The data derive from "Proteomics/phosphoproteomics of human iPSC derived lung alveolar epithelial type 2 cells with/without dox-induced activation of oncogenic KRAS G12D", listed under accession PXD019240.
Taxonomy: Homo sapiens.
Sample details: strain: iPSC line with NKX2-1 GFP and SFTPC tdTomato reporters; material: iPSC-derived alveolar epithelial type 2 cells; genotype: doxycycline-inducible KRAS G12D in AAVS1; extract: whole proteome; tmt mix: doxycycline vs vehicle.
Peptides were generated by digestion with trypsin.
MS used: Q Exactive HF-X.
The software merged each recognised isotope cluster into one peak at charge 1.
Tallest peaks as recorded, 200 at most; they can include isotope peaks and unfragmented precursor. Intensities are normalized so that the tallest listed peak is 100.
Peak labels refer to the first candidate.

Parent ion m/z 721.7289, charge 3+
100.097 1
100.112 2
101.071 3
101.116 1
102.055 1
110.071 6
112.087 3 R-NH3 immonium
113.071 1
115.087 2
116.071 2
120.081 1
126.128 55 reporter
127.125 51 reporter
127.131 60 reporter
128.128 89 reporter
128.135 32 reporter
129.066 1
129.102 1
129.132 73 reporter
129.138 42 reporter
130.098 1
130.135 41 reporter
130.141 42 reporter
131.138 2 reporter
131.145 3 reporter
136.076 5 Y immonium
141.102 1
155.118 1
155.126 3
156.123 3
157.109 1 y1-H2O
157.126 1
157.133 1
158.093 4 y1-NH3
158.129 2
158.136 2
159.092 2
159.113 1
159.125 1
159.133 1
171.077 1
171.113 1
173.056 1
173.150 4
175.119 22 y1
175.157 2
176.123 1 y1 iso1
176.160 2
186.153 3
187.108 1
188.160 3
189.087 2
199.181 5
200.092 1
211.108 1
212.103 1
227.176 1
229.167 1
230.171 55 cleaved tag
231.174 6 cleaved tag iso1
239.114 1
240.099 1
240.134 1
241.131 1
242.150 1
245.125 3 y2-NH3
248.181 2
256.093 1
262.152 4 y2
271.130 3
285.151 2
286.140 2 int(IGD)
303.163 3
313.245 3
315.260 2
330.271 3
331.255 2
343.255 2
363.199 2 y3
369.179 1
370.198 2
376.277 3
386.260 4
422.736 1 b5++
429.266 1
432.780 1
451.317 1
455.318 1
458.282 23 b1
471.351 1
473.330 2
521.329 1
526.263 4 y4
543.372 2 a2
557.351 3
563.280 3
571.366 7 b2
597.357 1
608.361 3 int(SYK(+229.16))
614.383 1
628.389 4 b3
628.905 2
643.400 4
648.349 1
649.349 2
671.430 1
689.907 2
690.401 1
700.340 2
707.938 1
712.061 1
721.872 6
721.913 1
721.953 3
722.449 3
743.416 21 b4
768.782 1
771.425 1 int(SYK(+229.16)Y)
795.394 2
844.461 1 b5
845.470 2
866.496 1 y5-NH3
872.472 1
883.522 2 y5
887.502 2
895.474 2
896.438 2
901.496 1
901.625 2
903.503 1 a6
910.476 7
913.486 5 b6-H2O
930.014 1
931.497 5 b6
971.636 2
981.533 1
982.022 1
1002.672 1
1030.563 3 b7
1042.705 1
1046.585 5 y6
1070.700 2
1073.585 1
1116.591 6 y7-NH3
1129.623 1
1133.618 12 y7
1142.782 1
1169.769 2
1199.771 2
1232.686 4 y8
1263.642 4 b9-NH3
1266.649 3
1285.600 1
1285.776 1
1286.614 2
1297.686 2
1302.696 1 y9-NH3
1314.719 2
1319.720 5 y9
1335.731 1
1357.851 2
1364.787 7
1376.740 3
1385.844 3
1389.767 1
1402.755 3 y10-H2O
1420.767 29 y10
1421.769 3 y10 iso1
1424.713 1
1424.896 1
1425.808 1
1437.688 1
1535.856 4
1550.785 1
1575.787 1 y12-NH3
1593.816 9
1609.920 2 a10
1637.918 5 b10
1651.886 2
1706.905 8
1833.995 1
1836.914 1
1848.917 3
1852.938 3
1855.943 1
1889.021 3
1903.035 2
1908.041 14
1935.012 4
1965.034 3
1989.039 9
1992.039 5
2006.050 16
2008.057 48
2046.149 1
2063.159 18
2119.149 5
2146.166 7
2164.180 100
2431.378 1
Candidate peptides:
1. (+229.16)-K(+100.02)IGDTSVSYK(+229.16)YTSR - 0.90
Mods: a TMT 6/10/11-plex tag on the N-terminus, succinylation on K1 and a TMT 6/10/11-plex tag on K10; Calculated monoisotopic mass: 2162.1625 Da; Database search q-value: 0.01; Organism: Homo sapiens; Residues whose order the peaks leave open: none